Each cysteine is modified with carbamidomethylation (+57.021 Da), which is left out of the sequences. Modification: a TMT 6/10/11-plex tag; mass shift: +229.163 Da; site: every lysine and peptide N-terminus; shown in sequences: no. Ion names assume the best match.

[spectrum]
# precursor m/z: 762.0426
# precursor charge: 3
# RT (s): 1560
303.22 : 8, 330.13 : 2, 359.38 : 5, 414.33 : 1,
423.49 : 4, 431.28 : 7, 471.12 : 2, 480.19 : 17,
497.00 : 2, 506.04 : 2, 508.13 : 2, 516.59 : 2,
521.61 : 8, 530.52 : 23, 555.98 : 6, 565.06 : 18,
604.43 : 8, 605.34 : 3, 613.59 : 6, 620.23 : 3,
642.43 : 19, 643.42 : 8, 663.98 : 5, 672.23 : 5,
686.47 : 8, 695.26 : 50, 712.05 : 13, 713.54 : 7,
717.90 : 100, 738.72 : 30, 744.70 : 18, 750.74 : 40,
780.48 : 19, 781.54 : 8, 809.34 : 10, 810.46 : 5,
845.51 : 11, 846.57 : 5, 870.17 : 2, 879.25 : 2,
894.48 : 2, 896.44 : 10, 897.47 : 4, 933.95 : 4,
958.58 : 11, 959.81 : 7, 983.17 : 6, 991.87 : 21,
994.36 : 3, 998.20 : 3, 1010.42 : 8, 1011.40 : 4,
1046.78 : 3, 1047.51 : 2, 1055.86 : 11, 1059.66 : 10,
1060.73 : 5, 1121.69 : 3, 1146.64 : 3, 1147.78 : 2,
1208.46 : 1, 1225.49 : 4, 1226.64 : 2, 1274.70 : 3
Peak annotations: y2 = 303.22, y3 = 431.28, y5 = 642.43, y6 = 809.34, y7 = 896.44, y8 = 1010.42, y10 = 1225.49, y11++ = 663.98, b4 = 604.43, b6 = 845.51, b7 = 958.58, b8 = 1059.66, b8++ = 530.52, b9 = 1146.64, b10 = 1274.70, b11++ = 695.26, b12++ = 738.72, b16++ = 991.87, b17++ = 1055.86, b9-H2O++ = 565.06, b4 isotope = 605.34, y5 isotope = 643.42, y6 isotope = 810.46, b6 isotope = 846.57, y8 isotope = 1011.40, b8 isotope = 1060.73, b9 isotope = 1147.78, y10 isotope = 1226.64
Potential peptides:
  SSSLIQLTSQNSS(+79.97)PNQQR, probability 98%
Mods: phosphorylation on S13 | Molecular formula: C87[13C]4H156N28[15N]O37P | Calculated monoisotopic mass: 2283.1059 Da | Cleavages seen: 12 of 17 | Taxon: Homo sapiens | Observed mass: 2283.106 Da

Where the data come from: The sample derives from Homo sapiens. The sample: strain: ALL-5 primary acute lymphoblastic leukemia cells; material: cells (G1 phase, elutriated); health: acute lymphoblastic leukemia; medium: Iscove's Modified Dulbecco's Medium with supplements; extract: phosphopeptide enriched (TiO2 and Fe-NTA). Protein cleavage by trypsin. The peptides were measured on Orbitrap Fusion Lumos. Fragments were measured at unit resolution, so match them within 0.5 m/z.